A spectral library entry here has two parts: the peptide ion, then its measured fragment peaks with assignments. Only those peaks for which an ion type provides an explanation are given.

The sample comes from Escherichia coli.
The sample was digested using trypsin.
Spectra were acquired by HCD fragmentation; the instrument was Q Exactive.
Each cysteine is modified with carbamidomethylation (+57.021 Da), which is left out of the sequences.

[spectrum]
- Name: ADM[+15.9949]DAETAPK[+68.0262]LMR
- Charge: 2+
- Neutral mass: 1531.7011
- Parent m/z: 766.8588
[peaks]
159.076:5 = a2
175.119:21 = y1
187.072:12 = b2
213.087:5 = int. ET-18
231.098:14 = int. ET
263.070:45 = int. DM[+15.9949]
270.109:10 = b3-64
294.181:6 = int. PK[+68.0262]
306.160:13 = y2
334.107:28 = b3
378.096:19 = int. DM[+15.9949]D
385.135:7 = b4-64
407.266:7 = int. PK[+68.0262]L
419.244:10 = y3
431.122:13 = b4-18
449.134:26 = b4
456.174:10 = b5-64
463.146:4 = int. M[+15.9949]DAE
492.176:5 = a5
520.171:12 = b5
585.215:6 = b6-64
695.396:9 = y5-17
712.418:100 = y5
783.455:45 = y6
884.504:85 = y7
995.542:10 = y8-18
996.528:5 = y8-17
1013.546:65 = y8
1084.585:32 = y9
1199.609:26 = y10
Confidence: very high, 99%

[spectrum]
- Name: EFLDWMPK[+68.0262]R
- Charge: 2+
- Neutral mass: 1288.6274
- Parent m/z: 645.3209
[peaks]
102.055:8 = a1
120.081:30 = F immonium
158.092:2 = y1-17
159.092:38 = W immonium
175.119:26 = y1
201.123:3 = int. LD-28
229.118:12 = int. LD
249.123:75 = a2
259.108:13 = b2-18
274.119:6 = int. DW-28
277.118:37 = b2
294.181:5 = int. PK[+68.0262]
302.113:11 = int. DW
354.215:3 = y2-17
372.191:11 = b3-18
376.187:3 = int. FLD
415.197:3 = int. LDW
451.267:26 = y3-17
468.293:100 = y3
487.220:11 = b4-18
505.235:3 = b4
582.308:2 = y4-17
599.336:58 = y4
673.297:6 = b5-18
785.413:66 = y5
900.440:53 = y6
1013.528:28 = y7
Confidence: very high, 99%

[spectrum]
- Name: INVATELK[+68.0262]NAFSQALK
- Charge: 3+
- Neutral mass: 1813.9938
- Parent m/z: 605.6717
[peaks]
120.081:33 = F immonium
129.103:16 = y1-18
130.086:14 = y1-17
147.113:29 = y1
158.093:9 = int. NA-28
173.092:7 = int. AT
186.087:6 = int. NA
186.124:14 = int. NV-28
200.139:7 = a2
203.103:6 = int. TE-28
211.108:17 = b2-17
214.119:14 = int. NV
216.098:12 = int. SQ
228.134:100 = b2
231.097:11 = int. TE
260.197:14 = y2
284.123:11 = int. ATE-18
285.155:9 = int. NVA
287.135:17 = int. SQA
302.135:8 = int. ATE
310.210:9 = int. LK[+68.0262]
311.170:19 = int. K[+68.0262]N
327.203:28 = b3
331.234:22 = y3
344.182:6 = int. TEL
363.167:7 = int. FSQ
382.209:9 = int. K[+68.0262]NA
398.240:8 = b4
415.216:10 = int. ATEL
424.256:9 = int. LK[+68.0262]N
434.204:14 = int. AFSQ
442.267:8 = y4-17
459.293:10 = y4
546.325:49 = y5
610.320:18 = b6-18
628.328:19 = b6
693.393:74 = y6
723.402:7 = b7-18
741.417:13 = b7
764.430:41 = y7
861.447:13 = y8-17
878.474:81 = y8
1074.594:17 = y9
Confidence: very high, 99%

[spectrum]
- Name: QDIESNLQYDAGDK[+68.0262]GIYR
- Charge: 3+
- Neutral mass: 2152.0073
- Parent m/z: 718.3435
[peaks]
331.126:14 = int. ESN
338.183:57 = y2
340.151:20 = b3-17
357.177:32 = b3
369.176:14 = int. GDK[+68.0262]
426.197:22 = int. GDK[+68.0262]G
468.209:20 = b4-18
486.219:22 = b4
508.288:80 = y4
555.242:18 = b5-18
669.282:39 = b6-18
670.273:23 = b6-17
687.293:52 = b6
704.411:89 = y5
782.368:17 = b7-18
783.353:34 = b7-17
876.457:100 = y7
947.494:82 = y8
1062.520:85 = y9
1225.588:67 = y10
Confidence: very high, 99%